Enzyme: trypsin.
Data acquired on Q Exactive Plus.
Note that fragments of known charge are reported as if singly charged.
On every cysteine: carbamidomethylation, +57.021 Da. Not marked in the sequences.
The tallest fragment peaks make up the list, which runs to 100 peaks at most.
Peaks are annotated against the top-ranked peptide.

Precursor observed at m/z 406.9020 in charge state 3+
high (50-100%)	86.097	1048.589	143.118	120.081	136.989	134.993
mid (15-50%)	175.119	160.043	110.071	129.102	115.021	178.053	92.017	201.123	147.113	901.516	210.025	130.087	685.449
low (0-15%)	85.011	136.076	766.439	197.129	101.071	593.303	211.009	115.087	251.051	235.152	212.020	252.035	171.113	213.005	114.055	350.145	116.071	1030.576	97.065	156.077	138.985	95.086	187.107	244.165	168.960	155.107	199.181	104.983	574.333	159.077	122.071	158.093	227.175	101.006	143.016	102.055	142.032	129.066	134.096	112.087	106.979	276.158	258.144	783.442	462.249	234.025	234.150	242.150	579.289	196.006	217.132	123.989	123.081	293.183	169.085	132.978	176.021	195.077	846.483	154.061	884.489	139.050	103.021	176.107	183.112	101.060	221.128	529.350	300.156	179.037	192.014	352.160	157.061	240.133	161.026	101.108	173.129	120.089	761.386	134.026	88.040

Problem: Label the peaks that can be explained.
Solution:
175.119: y1
529.350: y4
685.449: y5
901.516: y7
1048.589: y8
574.333: y9^2+
171.113: b2
158.093: y1-17
783.442: y6-17
884.489: y7-17
1030.576: y8-18
143.118: a2
86.097: Imm-L/I
88.040: Imm-D
101.071: Imm-Q
112.087: Imm-R-17
120.081: Imm-F

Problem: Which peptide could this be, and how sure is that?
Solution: AVFTDRQLLR
Probability: 95%

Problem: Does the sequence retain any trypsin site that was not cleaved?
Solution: Yes; the enzyme missed 1, after R6.